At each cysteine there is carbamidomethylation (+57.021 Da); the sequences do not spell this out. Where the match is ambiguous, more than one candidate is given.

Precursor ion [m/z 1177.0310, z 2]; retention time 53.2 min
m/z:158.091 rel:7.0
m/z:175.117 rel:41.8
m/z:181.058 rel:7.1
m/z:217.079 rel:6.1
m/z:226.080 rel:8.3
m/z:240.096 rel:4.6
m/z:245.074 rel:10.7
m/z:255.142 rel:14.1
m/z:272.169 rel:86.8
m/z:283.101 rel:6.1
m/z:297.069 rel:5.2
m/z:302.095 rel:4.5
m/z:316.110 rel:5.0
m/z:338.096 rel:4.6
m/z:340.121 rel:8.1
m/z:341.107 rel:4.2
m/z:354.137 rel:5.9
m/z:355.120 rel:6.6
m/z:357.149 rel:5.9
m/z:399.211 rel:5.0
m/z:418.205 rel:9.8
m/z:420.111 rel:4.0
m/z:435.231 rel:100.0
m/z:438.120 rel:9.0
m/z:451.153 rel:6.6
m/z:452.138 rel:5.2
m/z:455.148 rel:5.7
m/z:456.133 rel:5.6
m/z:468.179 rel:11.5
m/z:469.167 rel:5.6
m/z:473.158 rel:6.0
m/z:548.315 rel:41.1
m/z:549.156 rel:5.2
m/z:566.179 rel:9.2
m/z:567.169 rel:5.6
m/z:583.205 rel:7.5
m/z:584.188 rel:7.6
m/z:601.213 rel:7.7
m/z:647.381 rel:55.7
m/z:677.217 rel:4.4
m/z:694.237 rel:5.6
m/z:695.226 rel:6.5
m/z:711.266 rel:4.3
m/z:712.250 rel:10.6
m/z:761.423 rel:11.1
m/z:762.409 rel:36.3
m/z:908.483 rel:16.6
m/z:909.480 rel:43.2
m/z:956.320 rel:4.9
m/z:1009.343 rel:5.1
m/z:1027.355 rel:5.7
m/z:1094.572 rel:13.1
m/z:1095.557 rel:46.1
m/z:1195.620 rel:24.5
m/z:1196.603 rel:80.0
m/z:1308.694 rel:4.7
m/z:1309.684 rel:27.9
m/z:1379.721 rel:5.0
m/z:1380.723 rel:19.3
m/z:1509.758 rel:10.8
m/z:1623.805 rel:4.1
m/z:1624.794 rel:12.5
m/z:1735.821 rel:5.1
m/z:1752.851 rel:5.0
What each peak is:
* 435.23 = y3
* 272.17 = y2
* 1196.60 = y9
* 647.38 = y5
* 1095.56 = y8
* 909.48 = y7
* 175.12 = y1
* 548.32 = y4
* 762.41 = y6
* 1309.68 = y10
* 1380.72 = y11
* 255.14 = y2-NH3
* 1624.79 = y13
* 1509.76 = y12
* 245.07 = b2
* 712.25 = b7-NH3
* 418.21 = y3-NH3
* 601.21 = b6
* 584.19 = b6-NH3
* 583.21 = b6-H2O
* 158.09 = y1-NH3
* 217.08 = a2
* 473.16 = b5
* 357.15 = int(GGNQ)
* 455.15 = b5-H2O
* 1027.36 = b10-NH3
* 456.13 = b5-NH3
* 1735.82 = y14-NH3
* 316.11 = int(DEA)
* 1752.85 = y14
* 956.32 = b9-NH3
* 302.10 = b3
* 711.27 = b7-H2O
* 341.11 = b4-H2O
Match: DEGGNQQDEAITWFN[Deamidated]VIYPR
Confidence: confident
PTMs: deamidation on N15
Protein match: Bifunctional arginine demethylase and lysyl-hydroxylase JMJD6 (JMJD6, Q6NYC1)
Residues: 223-242
Order not fixed by the main ion series: D1-E2, G4-N5

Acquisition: Species: Homo sapiens. Digestion of the proteins employed trypsin. Fragmentation mode: HCD.